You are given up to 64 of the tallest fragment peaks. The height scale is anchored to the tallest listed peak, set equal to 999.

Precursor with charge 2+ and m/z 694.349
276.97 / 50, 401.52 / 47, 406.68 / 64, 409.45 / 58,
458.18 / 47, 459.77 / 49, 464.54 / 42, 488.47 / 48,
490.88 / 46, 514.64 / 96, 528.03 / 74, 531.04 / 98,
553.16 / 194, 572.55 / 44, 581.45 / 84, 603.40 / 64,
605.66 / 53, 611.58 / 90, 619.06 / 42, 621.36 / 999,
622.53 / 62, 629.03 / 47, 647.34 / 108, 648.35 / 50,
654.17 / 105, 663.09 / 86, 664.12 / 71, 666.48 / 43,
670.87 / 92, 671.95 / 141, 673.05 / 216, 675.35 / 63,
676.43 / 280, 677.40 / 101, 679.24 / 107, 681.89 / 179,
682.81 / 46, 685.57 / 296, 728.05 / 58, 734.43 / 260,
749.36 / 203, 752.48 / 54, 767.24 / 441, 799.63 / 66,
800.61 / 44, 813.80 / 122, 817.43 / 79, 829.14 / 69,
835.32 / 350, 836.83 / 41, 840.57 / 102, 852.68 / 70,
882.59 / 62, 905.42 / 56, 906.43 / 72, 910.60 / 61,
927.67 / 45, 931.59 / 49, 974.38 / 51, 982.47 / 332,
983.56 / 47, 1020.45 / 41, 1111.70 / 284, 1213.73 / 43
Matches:
- YLEFTIPDFSR | 99%
Modified residues: none | Chemical formula: C66H94N14O19 | Explained intensity: 49% | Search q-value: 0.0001 | Observed mass: 1386.683 Da
Marked peaks:
y5 621.36
y6 +I 734.43
y7 +T 835.32
y8 +F 982.47
y9 +E 1111.70
b2 +YL 276.97
b4 +EF 553.16
b5 +T 654.17
b6 +I 767.24
y7-18 817.43
b6-18 749.36
precursor-18^2 685.57
y5 M+1 622.53
y8 M+1 983.56

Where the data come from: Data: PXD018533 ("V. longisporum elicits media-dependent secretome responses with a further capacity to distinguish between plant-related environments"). organism=Verticillium longisporum. The sample: strain: Vl43; material: culture supernatant (exoproteome); medium: simulated xylem medium; time: 4 days in test medium after 4 days pre-culture. Enzyme used for proteolysis: trypsin. Fragmentation was carried out by CID, with LTQ Orbitrap Velos as the instrument. Expect fragment mass errors of up to 0.5 m/z.